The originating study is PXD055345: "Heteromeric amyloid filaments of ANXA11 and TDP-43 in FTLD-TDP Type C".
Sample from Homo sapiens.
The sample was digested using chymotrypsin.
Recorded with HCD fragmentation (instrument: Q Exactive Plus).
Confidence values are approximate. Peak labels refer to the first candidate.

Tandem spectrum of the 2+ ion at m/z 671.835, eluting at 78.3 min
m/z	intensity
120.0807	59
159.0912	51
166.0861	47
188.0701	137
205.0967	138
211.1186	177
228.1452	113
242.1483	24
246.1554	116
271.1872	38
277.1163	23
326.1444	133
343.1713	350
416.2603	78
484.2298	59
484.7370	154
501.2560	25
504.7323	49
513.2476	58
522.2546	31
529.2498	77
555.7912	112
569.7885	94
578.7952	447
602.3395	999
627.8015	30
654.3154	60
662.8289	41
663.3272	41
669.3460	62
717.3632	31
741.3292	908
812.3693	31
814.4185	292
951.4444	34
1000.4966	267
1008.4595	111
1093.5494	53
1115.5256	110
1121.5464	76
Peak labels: {"205.0967": "y1 +W", "602.3395": "y5", "717.3632": "y6 +D", "814.4185": "y7 +P", "1000.4966": "y8 +W", "1115.5256": "y9 +D", "228.1452": "b2 +AR", "343.1713": "b3 +D", "529.2498": "b4 +W", "741.3292": "b6 +PD", "812.3693": "b7 +A", "484.7370": "b8²⁺ +R", "513.2476": "b9²⁺ +G", "569.7885": "b10²⁺ +I", "627.8015": "y10-NH3²⁺", "211.1186": "b2-NH3", "326.1444": "b3-NH3", "951.4444": "b8-NH3", "1008.4595": "b9-NH3", "504.7323": "b9-NH3²⁺", "1121.5464": "b10-NH3", "501.2560": "a4", "662.8289": "prec-H2O²⁺", "663.3272": "prec-NH3²⁺", "159.0912": "imm. W"}
Putative peptide: ARDWPDARGIW
Match probability: 0.99
PTMs: none; Bond coverage: 9 of 10; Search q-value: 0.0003; Neutral mass: 1341.655 Da; Peptide ends: one end was not made by the enzyme